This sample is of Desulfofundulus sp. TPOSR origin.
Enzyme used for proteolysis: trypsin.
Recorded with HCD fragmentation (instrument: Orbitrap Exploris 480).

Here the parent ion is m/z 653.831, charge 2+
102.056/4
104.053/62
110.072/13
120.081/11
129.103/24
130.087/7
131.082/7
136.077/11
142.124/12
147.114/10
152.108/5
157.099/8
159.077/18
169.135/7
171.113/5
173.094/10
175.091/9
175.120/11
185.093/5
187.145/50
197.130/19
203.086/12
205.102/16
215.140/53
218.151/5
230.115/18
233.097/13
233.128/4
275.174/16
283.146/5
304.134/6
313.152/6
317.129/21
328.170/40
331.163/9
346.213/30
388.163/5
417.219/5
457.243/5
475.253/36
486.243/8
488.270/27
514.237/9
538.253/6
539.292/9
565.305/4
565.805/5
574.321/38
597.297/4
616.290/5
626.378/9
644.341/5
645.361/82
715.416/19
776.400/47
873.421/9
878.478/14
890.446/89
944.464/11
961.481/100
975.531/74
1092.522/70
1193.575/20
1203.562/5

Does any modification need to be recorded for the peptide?
No reportable modification.

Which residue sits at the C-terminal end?
Lysine, written K.

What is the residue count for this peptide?
It contains 13 residues.

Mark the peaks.
147.114: y1 +K, 218.151: y2 +A, 275.174: y3 +G, 346.213: y4 +A, 475.253: y5 +E, 574.321: y6 +V, 645.361: y7 +A, 776.400: y8 +M, 890.446: y9 +N, 961.481: y10 +A, 1092.522: y11 +M, 1193.575: y12 +T, 215.140: b2 +LT, 417.219: b4 +MA, 129.103: y1-H2O, 130.087: y1-NH3, 457.243: y5-H2O, 873.421: y9-NH3, 944.464: y10-NH3, 538.253: y11-NH3++, 197.130: b2-H2O, 328.170: b3-H2O, 514.237: b5-NH3, 187.145: a2, 171.113: AV internal, 175.091: MA-CO internal, 203.086: MA internal, 205.102: TM-CO internal, 233.097: TM internal, 304.134: TMA internal, 317.129: MAN internal, 102.056: imm E, 104.053: imm M

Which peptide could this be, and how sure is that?
LTMANMAVEAGAK (0.99)

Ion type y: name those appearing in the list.
y1, y2, y3, y4, y5, y6, y7, y8, y9, y10, y11 and y12.